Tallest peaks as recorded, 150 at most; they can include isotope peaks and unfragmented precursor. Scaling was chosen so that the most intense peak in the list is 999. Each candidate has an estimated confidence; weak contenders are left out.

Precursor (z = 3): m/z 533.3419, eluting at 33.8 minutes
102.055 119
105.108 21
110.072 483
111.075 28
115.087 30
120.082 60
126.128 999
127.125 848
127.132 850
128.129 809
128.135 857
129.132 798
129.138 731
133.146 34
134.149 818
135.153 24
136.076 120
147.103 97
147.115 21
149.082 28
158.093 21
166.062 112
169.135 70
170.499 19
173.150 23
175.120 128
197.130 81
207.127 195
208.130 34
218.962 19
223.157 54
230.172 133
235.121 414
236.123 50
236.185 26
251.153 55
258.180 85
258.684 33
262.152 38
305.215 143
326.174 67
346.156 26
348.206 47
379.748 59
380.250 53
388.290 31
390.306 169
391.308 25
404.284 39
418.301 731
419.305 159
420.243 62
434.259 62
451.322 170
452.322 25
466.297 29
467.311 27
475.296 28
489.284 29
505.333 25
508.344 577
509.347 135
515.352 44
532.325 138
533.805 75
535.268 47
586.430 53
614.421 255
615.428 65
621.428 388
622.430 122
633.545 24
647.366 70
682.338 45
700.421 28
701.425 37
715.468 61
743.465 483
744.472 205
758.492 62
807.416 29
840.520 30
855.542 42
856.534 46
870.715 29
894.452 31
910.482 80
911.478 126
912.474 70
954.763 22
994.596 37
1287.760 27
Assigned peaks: 126.128 -> reporter ion | 128.135 -> reporter ion | 127.132 -> reporter ion | 127.125 -> reporter ion | 134.149 -> reporter ion | 128.129 -> reporter ion | 129.132 -> reporter ion | 129.138 -> reporter ion | 418.301 -> b1+ | 508.344 -> y2+ | 743.465 -> b4+ | 110.072 -> imm(H) | 235.121 -> internal PH | 621.428 -> y3+ | 614.421 -> b3+ | 744.472 -> b4+ 13C | 207.127 -> internal PH-CO | 451.322 -> y1+ | 390.306 -> a1+ | 419.305 -> b1+ 13C | 305.215 -> whole tag | 509.347 -> y2+ 13C | 622.430 -> y3+ 13C | 102.055 -> imm(E) | 197.130 -> internal PV | 169.135 -> internal PV-CO | 326.174 -> internal PVE | 615.428 -> b3+ 13C | 758.492 -> y4+ | 715.468 -> a4+ | 379.748 -> y4++ | 251.153 -> internal HI | 223.157 -> internal HI-CO | 380.250 -> y4++ 13C | 586.430 -> a3+ | 236.123 -> internal PH 13C | 348.206 -> internal PHI | 515.352 -> b2+ | 855.542 -> y5+ | 133.146 -> reporter ion | 208.130 -> internal PH-CO 13C | 840.520 -> b5+ | 111.075 -> imm(H) 13C | 452.322 -> y1+ 13C | 391.308 -> a1+ 13C | 135.153 -> reporter ion
Top candidate: [+304.2071]-LPVEPHIGK[+304.2071] 45%; else [+304.2071]-LPVEPHLGK[+304.2071] 45%
Leucine and isoleucine cannot be told apart here.
Precursor neutral mass: 1597.004 Da

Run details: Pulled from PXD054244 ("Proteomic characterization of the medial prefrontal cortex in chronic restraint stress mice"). The material is from Mus musculus. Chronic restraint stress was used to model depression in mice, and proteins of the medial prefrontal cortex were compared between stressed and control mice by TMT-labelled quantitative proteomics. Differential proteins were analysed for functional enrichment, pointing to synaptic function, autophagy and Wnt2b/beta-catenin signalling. Conditions of this sample: material: medial prefrontal cortex. The proteins were cleaved with trypsin. What were the spectra measured on? Orbitrap Fusion Lumos.